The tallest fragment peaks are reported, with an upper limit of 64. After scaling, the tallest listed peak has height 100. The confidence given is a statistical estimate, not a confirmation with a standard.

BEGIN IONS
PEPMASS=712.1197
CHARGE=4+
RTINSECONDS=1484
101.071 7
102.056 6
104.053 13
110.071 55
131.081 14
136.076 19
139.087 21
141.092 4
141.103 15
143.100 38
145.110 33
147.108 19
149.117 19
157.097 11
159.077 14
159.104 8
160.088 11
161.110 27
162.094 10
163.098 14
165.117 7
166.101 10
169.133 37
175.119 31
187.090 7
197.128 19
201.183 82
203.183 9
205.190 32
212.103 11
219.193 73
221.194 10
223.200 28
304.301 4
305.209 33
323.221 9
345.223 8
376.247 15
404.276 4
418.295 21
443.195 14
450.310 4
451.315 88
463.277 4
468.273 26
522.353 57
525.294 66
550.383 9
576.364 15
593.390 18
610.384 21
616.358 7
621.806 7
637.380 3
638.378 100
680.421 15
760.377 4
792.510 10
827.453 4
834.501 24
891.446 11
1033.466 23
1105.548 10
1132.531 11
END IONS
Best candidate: [iTRAQ8plex]-YGIPVMDENDNRLGESASAAK[iTRAQ8plex]
Estimated probability: 0.90
Not ruled out: -
Modified residues: an iTRAQ 8-plex tag on the N-terminus and an iTRAQ 8-plex tag on K21
Formula: C107[13C]14H197N33[15N]2O41S
Theoretical neutral mass: 2844.4537 Da
Neutral mass: 2844.450 Da
Residues the ladder does not order: P4-V5, M6-A17
Ions assigned:
m/z 102.056: Imm-E
m/z 104.053: Imm-M
m/z 136.076: Imm-Y
m/z 305.209: tag ion
m/z 443.195: internal PVMD
m/z 451.315: y1
m/z 468.273: b1
m/z 522.353: y2
m/z 525.294: b2
m/z 576.364: y3-NH3
m/z 593.390: y3
m/z 610.384: a3
m/z 638.378: b3
m/z 680.421: y4
m/z 834.501: b5

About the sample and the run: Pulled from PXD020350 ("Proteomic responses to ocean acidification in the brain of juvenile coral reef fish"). Sample species: Acanthochromis polyacanthus. Sample details: material: whole brain; time: juvenile, 5 weeks old; extract: protein, tryptic peptides, SCX fractionated; mixed channels: control and elevated CO2 (short-term, long-term, inter-generational) for sensitive and tolerant parental phenotypes. Proteins were subjected to digestion with trypsin. Recorded on Q Exactive HF.